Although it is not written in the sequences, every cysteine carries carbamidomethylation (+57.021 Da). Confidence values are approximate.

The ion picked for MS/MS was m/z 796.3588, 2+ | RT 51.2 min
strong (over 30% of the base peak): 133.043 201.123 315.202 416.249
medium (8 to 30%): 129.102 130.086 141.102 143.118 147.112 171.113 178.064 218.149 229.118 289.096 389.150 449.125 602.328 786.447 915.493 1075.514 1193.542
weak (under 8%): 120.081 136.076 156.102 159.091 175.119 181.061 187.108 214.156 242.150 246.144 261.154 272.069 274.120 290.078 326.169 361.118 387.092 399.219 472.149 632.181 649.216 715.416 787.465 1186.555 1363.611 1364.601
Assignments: nothing assigned
Shortlist: no reliable match
Some peaks fit a peptide that may have been co-isolated: DICQCEALWTPAK, 2+, precursor 796.37. Ions: 147.112 = y1 | 218.149 = y2 | 229.118 = b2 | 315.202 = y3 | 389.150 = b3 | 416.249 = y4 | 602.328 = y5 | 715.416 = y6 | 786.447 = y7 | 915.493 = y8 | 1363.611 = y11

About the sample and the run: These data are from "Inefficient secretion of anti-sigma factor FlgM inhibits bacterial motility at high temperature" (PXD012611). Sample species: Escherichia coli. Sample conditions: run type: fraction series; material: cells; pool: peptides of all growth temperatures (37°C and 42°C); extract: high pH reversed-phase peptide fraction. Digestion was done with trypsin. The mass spectrometer used for acquisition was Q Exactive.